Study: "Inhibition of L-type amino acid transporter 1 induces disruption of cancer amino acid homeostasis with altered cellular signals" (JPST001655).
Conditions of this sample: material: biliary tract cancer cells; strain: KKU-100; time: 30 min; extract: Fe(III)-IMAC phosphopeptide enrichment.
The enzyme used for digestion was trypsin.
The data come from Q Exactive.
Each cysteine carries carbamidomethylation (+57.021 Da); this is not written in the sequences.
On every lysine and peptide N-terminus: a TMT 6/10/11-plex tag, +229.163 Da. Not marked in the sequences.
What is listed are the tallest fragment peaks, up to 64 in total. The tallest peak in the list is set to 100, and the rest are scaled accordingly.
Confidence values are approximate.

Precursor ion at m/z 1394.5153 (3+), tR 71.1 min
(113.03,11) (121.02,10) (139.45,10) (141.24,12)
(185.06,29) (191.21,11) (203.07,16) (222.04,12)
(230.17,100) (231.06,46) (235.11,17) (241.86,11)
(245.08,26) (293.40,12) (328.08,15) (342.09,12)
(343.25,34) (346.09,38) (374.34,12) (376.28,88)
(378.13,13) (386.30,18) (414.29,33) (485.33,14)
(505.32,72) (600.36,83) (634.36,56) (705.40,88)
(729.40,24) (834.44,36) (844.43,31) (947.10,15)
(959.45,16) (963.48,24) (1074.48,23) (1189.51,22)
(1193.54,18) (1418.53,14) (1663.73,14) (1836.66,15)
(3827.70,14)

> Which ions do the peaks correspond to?
376.28 y1 +K | 505.32 y2 +E | 634.36 y3 +E | 705.40 y4 +A | 834.44 y5 +E | 963.48 y6 +E | 1193.54 y8 +DD | 343.25 b1 +L | 414.29 b2 +A | 485.33 b3 +A | 600.36 b4 +D | 729.40 b5 +E | 844.43 b6 +D | 959.45 b7 +D | 1074.48 b8 +D | 1189.51 b9 +D | 386.30 a2 | 203.07 int DD-28 | 231.06 int DD | 245.08 int DE | 346.09 int DDD | 378.13 int DDF | 230.17 cleaved tag

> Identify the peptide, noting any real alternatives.
1. LAADEDDDDDDEEDDDEDDDDDDFDDEEAEEK (very high)

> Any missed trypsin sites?
No, none.